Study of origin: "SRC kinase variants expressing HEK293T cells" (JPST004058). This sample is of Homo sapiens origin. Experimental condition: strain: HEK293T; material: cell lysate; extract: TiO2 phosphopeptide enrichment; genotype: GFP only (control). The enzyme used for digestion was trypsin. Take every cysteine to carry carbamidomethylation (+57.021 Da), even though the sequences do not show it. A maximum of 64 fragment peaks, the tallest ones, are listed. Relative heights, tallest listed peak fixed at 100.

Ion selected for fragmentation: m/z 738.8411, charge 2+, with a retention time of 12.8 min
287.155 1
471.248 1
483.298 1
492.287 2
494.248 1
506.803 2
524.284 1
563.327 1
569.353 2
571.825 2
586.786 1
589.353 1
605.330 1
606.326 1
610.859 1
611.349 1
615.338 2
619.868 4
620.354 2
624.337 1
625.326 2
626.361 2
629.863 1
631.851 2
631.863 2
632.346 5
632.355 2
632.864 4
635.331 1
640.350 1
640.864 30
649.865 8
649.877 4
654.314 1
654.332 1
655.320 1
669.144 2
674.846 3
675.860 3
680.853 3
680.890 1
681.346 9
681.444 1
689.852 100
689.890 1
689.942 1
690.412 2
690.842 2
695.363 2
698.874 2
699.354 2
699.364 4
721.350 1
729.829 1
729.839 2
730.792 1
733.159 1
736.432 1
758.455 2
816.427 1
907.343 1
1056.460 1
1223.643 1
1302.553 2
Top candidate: VVQRSS[Phospho]LS[Phospho]RER
ID confidence: tentative
Runners-up: VVQRS[Phospho]SLS[Phospho]RER [doubtful]; VVQRS[Phospho]S[Phospho]LSRER [doubtful]
Protein match: Eukaryotic translation initiation factor 4 gamma 1 (EIF4G1, Q04637) | Protein positions: 1140-1150
Peak assignments (first sequence):
287.155 1 unassigned
471.248 1 unassigned
483.298 1 b4
492.287 2 unassigned
494.248 1 unassigned
506.803 2 unassigned
524.284 1 unassigned
563.327 1 unassigned
569.353 2 unassigned
571.825 2 unassigned
586.786 1 unassigned
589.353 1 unassigned
605.330 1 unassigned
606.326 1 unassigned
610.859 1 unassigned
611.349 1 unassigned
615.338 2 unassigned
619.868 4 unassigned
620.354 2 unassigned
624.337 1 unassigned
625.326 2 unassigned
626.361 2 unassigned
629.863 1 unassigned
631.851 2 unassigned
631.863 2 unassigned
632.346 5 unassigned
632.355 2 unassigned
632.864 4 unassigned
635.331 1 unassigned
640.350 1 unassigned
640.864 30 unassigned
649.865 8 unassigned
649.877 4 unassigned
654.314 1 unassigned
654.332 1 unassigned
655.320 1 unassigned
669.144 2 unassigned
674.846 3 unassigned
675.860 3 unassigned
680.853 3 unassigned
680.890 1 unassigned
681.346 9 unassigned
681.444 1 unassigned
689.852 100 parent-H3PO4^2+
689.890 1 unassigned
689.942 1 unassigned
690.412 2 unassigned
690.842 2 unassigned
695.363 2 unassigned
698.874 2 unassigned
699.354 2 unassigned
699.364 4 unassigned
721.350 1 unassigned
729.829 1 unassigned
729.839 2 parent-H2O^2+
730.792 1 unassigned
733.159 1 unassigned
736.432 1 unassigned
758.455 2 unassigned
816.427 1 unassigned
907.343 1 y6
1056.460 1 unassigned
1223.643 1 unassigned
1302.553 2 b10